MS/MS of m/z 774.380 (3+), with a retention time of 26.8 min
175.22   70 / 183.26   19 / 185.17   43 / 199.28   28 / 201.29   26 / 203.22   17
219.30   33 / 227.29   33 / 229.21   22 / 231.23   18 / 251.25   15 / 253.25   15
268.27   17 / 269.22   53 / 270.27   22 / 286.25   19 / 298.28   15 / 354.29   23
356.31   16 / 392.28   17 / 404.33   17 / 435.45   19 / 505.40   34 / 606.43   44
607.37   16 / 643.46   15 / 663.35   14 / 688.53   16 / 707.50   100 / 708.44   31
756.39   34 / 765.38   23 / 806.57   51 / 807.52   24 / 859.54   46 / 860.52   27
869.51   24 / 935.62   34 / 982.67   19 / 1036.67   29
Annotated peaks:
175.22 → y1
404.33 → y3
505.40 → y4
253.25 → y4(2+)
606.43 → y5
707.50 → y6
354.29 → y6(2+)
806.57 → y7
935.62 → y8
1036.67 → y9
869.51 → b7
435.45 → b7(2+)
982.67 → b8
643.46 → b11(2+)
286.25 → y2-NH3
183.26 → a2
708.44 → y6 M+1
807.52 → y7 M+1
Peptide: LPNYHDELTTTTEVTTTTQR [0.99]
Chemical formula: C98H157N27O38 | Calculated monoisotopic mass: 2320.1183 Da | Explained intensity: 52% | Bonds covered: 10 of 19 | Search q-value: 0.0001 | Protein's organism: Apis mellifera | Neutral mass: 2320.118 Da | Stretches of unproven order: L1-E7, T18-Q19

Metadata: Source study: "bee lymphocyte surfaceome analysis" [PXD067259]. Organism(s): Apis mellifera. Conditions of this sample: material: hemocytes; extract: cell-surface tryptic shaving peptides. The sample was digested using trypsin. Recorded with HCD fragmentation (instrument: Orbitrap Exploris 240). Fragment tolerance: 0.5 m/z.